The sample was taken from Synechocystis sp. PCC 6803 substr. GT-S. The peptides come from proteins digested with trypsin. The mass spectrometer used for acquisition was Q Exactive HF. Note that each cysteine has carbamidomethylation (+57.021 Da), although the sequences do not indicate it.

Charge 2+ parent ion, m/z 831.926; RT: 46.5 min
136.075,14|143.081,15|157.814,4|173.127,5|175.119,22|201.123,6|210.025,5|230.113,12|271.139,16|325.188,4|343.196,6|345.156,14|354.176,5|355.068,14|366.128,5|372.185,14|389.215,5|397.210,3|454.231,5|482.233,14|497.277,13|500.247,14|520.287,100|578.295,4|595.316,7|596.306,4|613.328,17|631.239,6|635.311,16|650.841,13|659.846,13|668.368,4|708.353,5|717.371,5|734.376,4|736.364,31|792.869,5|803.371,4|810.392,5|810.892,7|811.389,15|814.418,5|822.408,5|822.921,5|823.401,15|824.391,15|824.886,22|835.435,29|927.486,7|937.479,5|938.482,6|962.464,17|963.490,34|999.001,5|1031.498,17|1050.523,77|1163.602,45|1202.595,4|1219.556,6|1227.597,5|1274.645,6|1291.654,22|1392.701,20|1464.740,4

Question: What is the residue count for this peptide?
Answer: 15 residues.

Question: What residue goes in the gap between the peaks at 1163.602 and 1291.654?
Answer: The residue mass of glutamine (Q) is 128.059, which matches the gap of 128.052.

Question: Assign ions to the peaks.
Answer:
b2	143.08
int. LS-CO	173.13
y1	175.12
int. LS	201.12
int. QT	230.11
b3	271.14
int. TQL-H2O	325.19
int. TQL	343.20
b4-H2O	354.18
b4	372.19
b5-H2O	482.23
b5	500.25
y4	520.29
b6-H2O	595.32
b6-NH3	596.31
b6	613.33
y5	635.31
y6	736.36
b8-NH3	811.39
precursor-H2O^2	822.92
precursor-NH3^2	823.40
y7	835.44
b9	927.49
y8	963.49
y9	1050.52
y10	1163.60
y11-NH3	1274.65
y11	1291.65
y12	1392.70

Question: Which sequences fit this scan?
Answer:
#1 AAQTQLSQVTDPTFR (high)

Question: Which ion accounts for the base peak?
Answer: m/z 520.287 is assigned as y4, that is, the last 4 residues (PTFR), charge 1+.